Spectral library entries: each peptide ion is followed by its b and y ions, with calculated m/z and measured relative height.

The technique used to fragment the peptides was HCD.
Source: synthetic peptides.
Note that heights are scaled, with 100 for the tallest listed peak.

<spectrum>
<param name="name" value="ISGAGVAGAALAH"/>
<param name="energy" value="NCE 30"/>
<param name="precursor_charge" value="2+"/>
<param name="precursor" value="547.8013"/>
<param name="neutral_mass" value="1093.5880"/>
<mz_array>156.0768 201.1234 227.1139 258.1448 270.1505 329.1819 340.1979 386.2034 411.2350 419.2325 447.7432 482.2722 485.2718 491.2592 539.2936 556.3090 610.3307 709.3992 755.4046 766.4206 837.4577 894.4792 981.5112</mz_array>
<intensity_array>27 27 23 19 1 10 12 6 11 1 2 9 10 4 56 3 100 14 4 52 9 35 34</intensity_array>
<ion>"y1" "b2" "y2" "b3" "y6++" "b4" "y3" "b5" "y4" "y10++" "y11++" "y5" "b6" "y12++" "y6" "b7" "y7" "y8" "b10" "y9" "y10" "y11" "y12"</ion>
</spectrum>

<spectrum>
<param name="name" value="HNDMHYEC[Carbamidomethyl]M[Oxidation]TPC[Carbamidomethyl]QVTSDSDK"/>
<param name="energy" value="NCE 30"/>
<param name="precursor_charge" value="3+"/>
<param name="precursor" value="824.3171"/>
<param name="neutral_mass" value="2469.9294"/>
<mz_array>147.1128 252.1091 262.1397 318.1214 349.1718 367.1360 399.6530 464.1743 498.1765 544.1896 551.2308 568.7480 617.7073 635.2355 652.2784 668.2312 751.3469 798.2988 879.4054 927.3414 1039.4360 1087.3721 1136.4888 1237.5365</mz_array>
<intensity_array>14 15 7 17 22 14 16 33 14 45 24 35 30 34 56 16 20 23 17 26 21 6 100 16</intensity_array>
<ion>"y1" "b2" "y2" "b5++" "y3" "b3" "b6++" "b7++" "b4" "b8++" "y5" "y10++" "b9++" "b5" "y6" "b10++" "y7" "b6" "y8" "b7" "y9" "b8" "y10" "y11"</ion>
</spectrum>

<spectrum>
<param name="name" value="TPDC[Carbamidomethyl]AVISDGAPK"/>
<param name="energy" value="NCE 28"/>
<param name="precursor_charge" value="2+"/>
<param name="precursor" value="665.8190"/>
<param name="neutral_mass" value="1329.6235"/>
<mz_array>147.1128 199.1077 244.1656 314.1347 315.2027 372.2242 474.1653 487.2511 509.2553 545.2025 566.7688 574.2831 615.2952 644.2708 687.3672 757.3549 786.4356 844.3869 857.4727 959.4139 1016.4354 1017.5034 1087.4724 1132.5303 1229.5830</mz_array>
<intensity_array>4 18 84 20 4 34 17 9 4 23 3 45 100 29 68 12 48 2 38 7 2 28 11 35 3</intensity_array>
<ion>"y1" "b2" "y2" "b3" "y3" "y4" "b4" "y5" "y10++" "b5" "y11++" "y6" "y12++" "b6" "y7" "b7" "y8" "b8" "y9" "b9" "b10" "y10" "b11" "y11" "y12"</ion>
</spectrum>

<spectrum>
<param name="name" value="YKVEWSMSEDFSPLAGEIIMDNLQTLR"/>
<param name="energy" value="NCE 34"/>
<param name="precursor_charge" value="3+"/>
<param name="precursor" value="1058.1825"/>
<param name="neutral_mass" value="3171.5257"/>
<mz_array>175.1190 288.2030 292.1656 389.2507 391.2340 517.3093 520.2766 630.3933 706.3559 744.4363 793.3879 793.8452 859.4632 924.4284 990.5037 1103.5878 1216.6719 1255.5299 1345.7144 1402.7358 1473.7729 1489.6304</mz_array>
<intensity_array>48 14 16 24 8 19 6 8 11 59 8 4 57 8 100 98 42 10 10 40 22 13</intensity_array>
<ion>"y1" "y2" "b2" "y3" "b3" "y4" "b4" "y5" "b5" "y6" "b6" "b13++" "y7" "b7" "y8" "y9" "y10" "b10" "y11" "y12" "y13" "b12"</ion>
</spectrum>

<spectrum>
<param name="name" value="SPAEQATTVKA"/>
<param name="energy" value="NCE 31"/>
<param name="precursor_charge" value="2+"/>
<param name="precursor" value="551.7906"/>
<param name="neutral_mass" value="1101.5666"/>
<mz_array>185.0921 218.1499 256.1292 317.2183 359.7083 385.1718 418.2660 459.7482 507.2667 508.2746 513.2303 519.3137 584.2675 590.3508 685.3151 718.4094 786.3629 847.4520 885.4312 918.4891 1015.5419</mz_array>
<intensity_array>62 76 45 11 2 31 15 2 2 100 20 25 19 33 6 48 9 60 8 93 5</intensity_array>
<ion>"b2" "y2" "b3" "y3" "y7++" "b4" "y4" "y9++" "b10++" "y10++" "b5" "y5" "b6" "y6" "b7" "y7" "b8" "y8" "b9" "y9" "y10"</ion>
</spectrum>

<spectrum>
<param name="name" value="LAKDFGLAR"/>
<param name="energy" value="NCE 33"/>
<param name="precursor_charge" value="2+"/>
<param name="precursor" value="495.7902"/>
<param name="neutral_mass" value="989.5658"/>
<mz_array>175.1190 185.1284 246.1561 359.2401 403.7296 416.2616 428.2504 439.2481 563.3300 575.3188 632.3402 678.3569 806.4519 877.4890</mz_array>
<intensity_array>11 8 3 2 47 19 7 26 51 1 2 100 36 18</intensity_array>
<ion>"y1" "b2" "y2" "y3" "y7++" "y4" "b4" "y8++" "y5" "b5" "b6" "y6" "y7" "y8"</ion>
</spectrum>

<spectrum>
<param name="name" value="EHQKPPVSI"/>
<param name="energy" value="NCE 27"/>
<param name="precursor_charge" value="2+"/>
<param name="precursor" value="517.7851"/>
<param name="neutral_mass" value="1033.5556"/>
<mz_array>110.0706 132.1019 219.1339 267.1088 310.6612 359.1876 395.1674 408.7218 415.2551 452.2378 453.2638 512.3079 523.2623 620.3151 640.4028 768.4614 816.4363 903.4683</mz_array>
<intensity_array>5 13 58 86 2 10 24 37 7 28 52 100 9 5 44 67 18 7</intensity_array>
<ion>"imm H" "y1" "y2" "b2" "b5++" "b6++" "b3" "b7++" "y4" "b8++" "y8++" "y5" "b4" "b5" "y6" "y7" "b7" "b8"</ion>
</spectrum>

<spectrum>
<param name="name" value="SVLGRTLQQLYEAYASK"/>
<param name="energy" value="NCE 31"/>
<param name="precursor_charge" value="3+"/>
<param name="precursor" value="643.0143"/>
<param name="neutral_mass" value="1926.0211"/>
<mz_array>147.1128 187.1077 234.1448 300.1918 305.1819 416.1978 428.2560 468.2453 492.2853 539.2824 548.8273 614.3621 668.3250 727.4461 814.4255 831.3883 855.5047 870.9676 944.4724 983.5632 1072.5310 1096.6473 1200.5895</mz_array>
<intensity_array>9 39 20 3 16 2 4 13 7 18 2 3 21 9 33 39 16 100 13 18 6 6 1</intensity_array>
<ion>"y1" "b2" "y2" "b3" "y3" "y7++" "b8++" "y4" "b9++" "y5" "b10++" "b6" "y6" "b7" "y14++" "y7" "b8" "y15++" "y8" "b9" "y9" "b10" "y10"</ion>
</spectrum>